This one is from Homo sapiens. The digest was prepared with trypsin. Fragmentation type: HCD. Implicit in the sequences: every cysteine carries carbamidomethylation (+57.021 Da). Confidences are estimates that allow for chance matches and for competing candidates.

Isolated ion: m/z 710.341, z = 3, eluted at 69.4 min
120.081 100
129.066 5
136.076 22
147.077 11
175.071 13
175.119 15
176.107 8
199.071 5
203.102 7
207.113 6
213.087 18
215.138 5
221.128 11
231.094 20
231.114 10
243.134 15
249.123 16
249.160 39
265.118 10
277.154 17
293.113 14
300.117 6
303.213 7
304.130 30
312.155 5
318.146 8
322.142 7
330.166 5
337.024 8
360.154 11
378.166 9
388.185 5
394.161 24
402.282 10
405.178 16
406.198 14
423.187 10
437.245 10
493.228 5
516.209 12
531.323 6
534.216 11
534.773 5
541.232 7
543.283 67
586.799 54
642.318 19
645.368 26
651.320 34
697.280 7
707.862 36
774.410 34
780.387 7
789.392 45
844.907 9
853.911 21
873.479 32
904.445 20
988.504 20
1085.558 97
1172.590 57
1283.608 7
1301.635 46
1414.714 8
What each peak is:
* 175.12 = y1
* 303.21 = y2
* 402.28 = y3
* 531.32 = y4
* 645.37 = y5
* 774.41 = y6
* 873.48 = y7
* 437.25 = y7(2+)
* 988.50 = y8
* 1085.56 = y9
* 543.28 = y9(2+)
* 1172.59 = y10
* 586.80 = y10(2+)
* 1301.64 = y11
* 651.32 = y11(2+)
* 1414.71 = y12
* 707.86 = y12(2+)
* 789.39 = y13(2+)
* 853.91 = y14(2+)
* 904.45 = y15(2+)
* 175.07 = b2
* 322.14 = b3
* 423.19 = b4
* 534.77 = y9-NH3(2+)
* 642.32 = y11-H2O(2+)
* 780.39 = y13-H2O(2+)
* 844.91 = y14-H2O(2+)
* 304.13 = b3-H2O
* 405.18 = b4-H2O
* 534.22 = b5-H2O
* 697.28 = b6-H2O
* 147.08 = a2
* 213.09 = int. PD
* 215.14 = int. IE-CO
* 221.13 = int. FT-CO
* 231.11 = int. FT-H2O
* 243.13 = int. IE
* 249.12 = int. FT
* 249.16 = int. YI-CO
* 265.12 = int. EY-CO
* 277.15 = int. YI
* 293.11 = int. EY
* 300.12 = int. SPD
* 312.16 = int. PDV
* 330.17 = int. IES
* 360.15 = int. FTE-H2O
* 378.17 = int. FTE
* 388.19 = int. EYI-H2O
* 394.16 = int. TEY
* 406.20 = int. EYI
* 493.23 = int. YIES
* 541.23 = int. FTEY
* 120.08 = F immonium
* 136.08 = Y immonium
Hits:
* SSFTEYIESPDVENEVKR: very high, 99%
Modifications: none | Protein match: Transcription initiation factor TFIID subunit 7-like (TAF7L, Q5H9L4) | Residues: 250-267 | Taxon: Homo sapiens